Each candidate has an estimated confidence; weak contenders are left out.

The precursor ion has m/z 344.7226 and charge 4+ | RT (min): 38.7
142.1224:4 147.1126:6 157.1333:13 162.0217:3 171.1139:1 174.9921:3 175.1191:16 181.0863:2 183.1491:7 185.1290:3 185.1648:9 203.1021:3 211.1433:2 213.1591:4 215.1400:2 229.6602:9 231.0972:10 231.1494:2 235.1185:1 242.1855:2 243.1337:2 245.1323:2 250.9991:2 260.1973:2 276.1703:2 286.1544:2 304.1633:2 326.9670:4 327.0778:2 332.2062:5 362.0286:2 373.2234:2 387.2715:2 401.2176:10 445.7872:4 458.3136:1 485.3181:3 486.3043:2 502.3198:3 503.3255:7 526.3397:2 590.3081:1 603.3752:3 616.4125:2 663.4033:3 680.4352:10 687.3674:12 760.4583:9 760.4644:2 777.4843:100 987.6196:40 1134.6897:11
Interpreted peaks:
777.48 y6
987.62 y8
175.12 y1
1134.69 y9
680.44 y5
760.46 y6-NH3
185.16 int(VL-CO)
183.15 int(PL-CO)
332.21 y5-NH3(2+)
213.16 int(VL)
445.79 y7(2+)
603.38 int(PHRVL)
663.40 y5-NH3
242.19 b2
486.30 b4
211.14 int(PL)
373.22 int(KFP)
276.17 int(KF)
387.27 y3
458.31 a4
235.12 int(PH)
Match: IKFPLPHRVLR 99%
Modified residues: none
Molecular formula: C66H110N20O12
Error: +0.1 ppm
Observed mass: 1374.861 Da

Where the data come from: Material from Homo sapiens was analysed. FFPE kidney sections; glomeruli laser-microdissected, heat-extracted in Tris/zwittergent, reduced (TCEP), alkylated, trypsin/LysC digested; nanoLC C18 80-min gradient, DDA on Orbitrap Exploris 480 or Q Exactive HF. Sample conditions: material: laser-microdissected glomeruli (FFPE kidney biopsy); clinical group: C3 glomerulonephritis. The enzyme used for digestion was trypsin.